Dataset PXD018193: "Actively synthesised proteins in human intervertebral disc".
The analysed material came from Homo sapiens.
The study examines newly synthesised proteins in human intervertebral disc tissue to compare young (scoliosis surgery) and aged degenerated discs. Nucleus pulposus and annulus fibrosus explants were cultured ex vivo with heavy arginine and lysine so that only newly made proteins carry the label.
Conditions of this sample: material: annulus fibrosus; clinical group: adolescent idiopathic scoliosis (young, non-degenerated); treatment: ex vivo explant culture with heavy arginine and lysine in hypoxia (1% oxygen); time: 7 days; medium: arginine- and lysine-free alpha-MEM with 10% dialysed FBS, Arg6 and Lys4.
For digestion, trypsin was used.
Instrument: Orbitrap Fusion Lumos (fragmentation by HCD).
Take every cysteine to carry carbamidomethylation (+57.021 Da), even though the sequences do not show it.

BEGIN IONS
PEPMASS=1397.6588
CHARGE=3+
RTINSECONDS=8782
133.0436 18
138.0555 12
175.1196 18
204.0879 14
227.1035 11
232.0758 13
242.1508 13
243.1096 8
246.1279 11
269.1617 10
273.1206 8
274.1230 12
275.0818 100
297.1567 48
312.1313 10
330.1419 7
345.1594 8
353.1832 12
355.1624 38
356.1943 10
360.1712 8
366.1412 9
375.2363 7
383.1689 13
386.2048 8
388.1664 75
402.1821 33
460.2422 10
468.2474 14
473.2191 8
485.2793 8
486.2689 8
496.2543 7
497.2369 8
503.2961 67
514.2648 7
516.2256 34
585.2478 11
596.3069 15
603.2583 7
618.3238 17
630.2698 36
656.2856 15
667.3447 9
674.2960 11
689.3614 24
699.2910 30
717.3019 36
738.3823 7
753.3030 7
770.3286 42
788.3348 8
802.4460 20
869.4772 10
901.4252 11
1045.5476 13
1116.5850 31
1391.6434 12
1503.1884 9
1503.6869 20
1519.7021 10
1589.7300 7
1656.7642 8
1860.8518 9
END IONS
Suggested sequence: (carb)-ACLQNSAIIATPEQLQAAYEDGFHQCDAGWLADQTVR 0.90
PTMs: carbamylation on the N-terminus
Calculated monoisotopic mass: 4189.9222 Da
Error: +7.7 ppm
Explained intensity: 77%
Backbone bonds with an ion: 20 of 36
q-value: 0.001
Neutral mass: 4189.955 Da
Peaks accounted for: 133.0436 Imm-C(cam) | 175.1196 y1 | 227.1035 internal PE | 242.1508 internal LQ | 243.1096 internal QN | 246.1279 internal CL-28 | 273.1206 internal NSA | 274.1230 internal CL | 275.0818 b2 | 312.1313 internal QNS-18 | 330.1419 internal QNS | 355.1624 internal PEQ | 356.1943 internal LQN | 360.1712 a3 | 375.2363 y3 | 386.2048 internal NSAI | 388.1664 b3 | 402.1821 internal CLQ | 468.2474 internal PEQL | 486.2689 y4-17 | 503.2961 y4 | 516.2256 b4 | 596.3069 internal PEQLQ | 618.3238 y5 | 630.2698 b5 | 667.3447 internal PEQLQA | 689.3614 y6 | 699.2910 b6-18 | 717.3019 b6 | 770.3286 b7-18 | 788.3348 b7 | 802.4460 y7 | 901.4252 b8 | 1045.5476 y9 | 1116.5850 y10 | 1391.6434 y12 | 1503.1884 y26^2 | 1503.6869 y26^2 iso1 | 1519.7021 y13 | 1656.7642 y14 | 1860.8518 y16